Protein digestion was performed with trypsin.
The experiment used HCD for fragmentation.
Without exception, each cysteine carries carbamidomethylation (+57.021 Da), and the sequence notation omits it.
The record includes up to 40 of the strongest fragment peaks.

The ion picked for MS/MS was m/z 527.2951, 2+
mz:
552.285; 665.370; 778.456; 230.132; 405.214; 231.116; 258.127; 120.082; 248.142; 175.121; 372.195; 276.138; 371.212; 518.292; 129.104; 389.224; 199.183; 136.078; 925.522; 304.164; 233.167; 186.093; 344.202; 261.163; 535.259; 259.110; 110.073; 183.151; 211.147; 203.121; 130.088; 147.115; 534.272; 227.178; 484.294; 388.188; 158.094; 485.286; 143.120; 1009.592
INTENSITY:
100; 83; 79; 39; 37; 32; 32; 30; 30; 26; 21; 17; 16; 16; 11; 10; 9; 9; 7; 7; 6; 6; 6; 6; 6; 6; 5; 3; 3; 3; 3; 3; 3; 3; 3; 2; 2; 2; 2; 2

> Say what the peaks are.
175.121 -> y1 +R | 304.164 -> y2 +E | 405.214 -> y3 +T | 552.285 -> y4 +F | 665.370 -> y5 +L | 778.456 -> y6 +L | 925.522 -> y7 +F | 276.138 -> b2 +QF | 389.224 -> b3 +L | 158.094 -> y1-NH3 | 388.188 -> y3-NH3 | 534.272 -> y4-H2O | 535.259 -> y4-NH3 | 258.127 -> b2-H2O | 259.110 -> b2-NH3 | 371.212 -> b3-H2O | 372.195 -> b3-NH3 | 484.294 -> b4-H2O | 485.286 -> b4-NH3 | 248.142 -> a2 | 518.292 -> parent-H2O 2+ | 199.183 -> int. LL-CO | 227.178 -> int. LL | 233.167 -> int. FL-CO | 261.163 -> int. FL | 120.082 -> F immonium

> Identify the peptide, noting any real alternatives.
QFLLFTER (confidence 99%)

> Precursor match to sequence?
The error is +9.6 ppm relative to the theoretical m/z of 527.2900.